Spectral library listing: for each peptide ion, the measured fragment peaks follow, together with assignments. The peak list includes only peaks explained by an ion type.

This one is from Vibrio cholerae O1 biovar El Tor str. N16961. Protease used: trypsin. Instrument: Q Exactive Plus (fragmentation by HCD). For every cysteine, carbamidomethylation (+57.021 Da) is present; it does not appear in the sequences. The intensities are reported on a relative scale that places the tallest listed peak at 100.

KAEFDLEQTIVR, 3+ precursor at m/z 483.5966
101.071,20 immonium Q;
102.055,46 immonium E;
120.080,100 immonium F;
175.118,46 y1;
274.188,10 y2;
387.268,17 y3;
488.317,33 y4;
591.273,44 b5;
616.378,26 y5;
704.363,12 b6
Match confidence: 99%

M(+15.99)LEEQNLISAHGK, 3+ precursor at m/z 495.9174
101.071,6 immonium Q;
102.055,3 immonium E;
110.071,23 immonium H;
129.102,30 y1-H2O;
130.086,3 y1-NH3;
147.112,3 y1;
186.123,3 y2-H2O;
195.087,6 int(HG);
197.128,3 b2-CH4SO;
204.133,11 y2;
233.131,27 a2;
243.108,3 int(QN);
250.133,2 y5++;
261.126,12 b2;
278.123,8 int(SAH-H2O);
296.135,18 int(SAH);
306.676,2 y6++;
323.181,4 y3-H2O;
326.168,3 b3-CH4SO;
341.191,25 y3;
353.155,6 int(SAHG);
369.138,3 int(EEQ-H2O);
387.151,2 int(EEQ);
390.169,13 b3;
409.217,8 int(ISAH);
412.229,9 y4;
481.251,6 y5-H2O;
499.260,100 y5;
519.211,9 b4;
583.272,3 b5-CH4SO;
594.336,3 y6-H2O;
612.343,77 y6;
647.264,13 b5;
697.308,14 b6-CH4SO;
725.431,12 y7;
744.290,3 b6-NH3;
761.312,21 b6;
839.465,8 y8;
874.389,7 b7
Match confidence: 99%

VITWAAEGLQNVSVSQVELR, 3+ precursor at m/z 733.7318
101.071,9 immonium Q;
143.117,2 int(GL-CO);
159.091,8 immonium W;
159.112,6 int(VS-CO);
171.111,3 int(GL);
175.118,11 y1;
185.164,27 a2;
186.122,3 int(NV-CO);
187.070,2 int(EG);
187.107,3 int(VS);
197.128,2 int(IT-H2O);
213.159,15 b2;
214.117,3 int(NV);
215.138,2 int(IT);
216.096,4 int(SQ);
242.151,2 int(LQ);
243.108,3 int(QN);
260.138,6 int(TW-CO);
288.133,6 int(TW);
288.202,14 y2;
296.196,4 b3-H2O;
299.169,2 int(GLQ);
314.205,10 b3;
359.169,3 int(TWA);
371.190,3 int(AEGL);
413.209,3 int(GLQN);
414.230,2 int(VSQV);
417.243,10 y3;
430.205,3 int(TWAA);
482.276,2 b4-H2O;
516.311,9 y4;
553.310,2 b5-H2O;
571.323,3 b5;
644.364,7 y5;
731.400,53 y6;
810.411,6 b8-H2O;
828.427,10 b8;
830.467,26 y7;
917.499,100 y8;
941.507,2 b9;
1016.565,11 y9;
1069.565,3 b10;
1130.608,14 y10;
1258.669,5 y11
Match confidence: 99%

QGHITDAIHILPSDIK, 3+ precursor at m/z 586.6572
110.071,100 immonium H;
129.102,54 y1-H2O;
130.086,26 y1-NH3;
147.112,51 y1;
157.133,9 int(AI-CO);
168.076,3 b2-H2O;
185.090,3 int(PS);
185.127,16 int(AI);
199.179,11 int(IL-CO);
217.080,4 int(TD);
223.154,11 int(HI-CO);
227.172,3 int(IL);
242.185,8 y2-H2O;
251.149,11 int(HI);
260.195,72 y2;
282.107,4 int(PSD-H2O);
300.117,22 int(PSD);
306.118,19 b3-NH3;
323.147,4 b3;
413.200,20 int(LPSD);
419.198,4 b4-NH3;
461.766,4 y8++;
478.239,14 b9-H2O++;
478.733,16 b9-NH3++;
487.239,4 b9++;
559.305,42 y5;
634.293,4 b6-H2O;
635.277,11 b6-NH3;
672.386,30 y6;
706.313,18 b7-NH3;
741.374,4 b14-NH3++;
785.469,23 y7;
818.408,20 b8-H2O;
836.419,20 b8;
922.529,10 y8;
956.461,4 b9-NH3;
1182.613,10 b11-NH3
Match confidence: 99%

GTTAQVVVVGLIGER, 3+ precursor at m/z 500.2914
102.055,14 immonium E;
112.087,4 immonium R-NH3;
131.080,10 a2;
159.075,5 b2;
175.118,51 y1;
242.112,6 b3-H2O;
313.154,4 b4-H2O;
361.180,66 y3;
400.216,5 int(TAQV);
459.218,6 b5;
474.265,38 y4;
540.271,5 b6-H2O;
558.281,7 b6;
587.344,16 y5;
639.342,7 b7-H2O;
644.366,100 y6;
657.347,16 b7;
743.436,49 y7;
842.501,29 y8
Match confidence: 99%

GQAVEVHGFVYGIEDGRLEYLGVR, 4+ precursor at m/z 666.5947
101.070,4 immonium Q;
102.055,6 immonium E;
110.071,49 immonium H;
120.080,47 immonium F;
136.075,84 immonium Y;
143.117,25 int(AV-CO);
158.091,12 a2;
169.060,56 b2-NH3;
171.111,25 int(AV);
175.118,18 y1;
186.086,100 b2;
201.122,21 int(VE-CO);
229.117,15 int(VE);
237.132,6 int(VH);
240.096,5 b3-NH3;
245.076,5 int(ED);
257.122,19 b3;
299.170,5 int(QAV);
366.174,4 int(EVH);
531.799,47 y9++;
589.313,16 y10++;
653.833,24 y11++;
694.018,17 y18+++;
710.371,5 y12++;
738.886,42 y13++;
803.080,6 y21+++;
820.422,34 y14++;
820.922,43 y14++ 13C;
826.757,21 y22+++;
827.095,35 y22+++ 13C;
869.443,7 y23+++;
869.950,21 y15++;
925.452,16 b9;
943.490,11 y16++;
971.997,55 y17++;
1040.521,23 y18++;
1041.030,35 y18++ 13C
Match confidence: 99%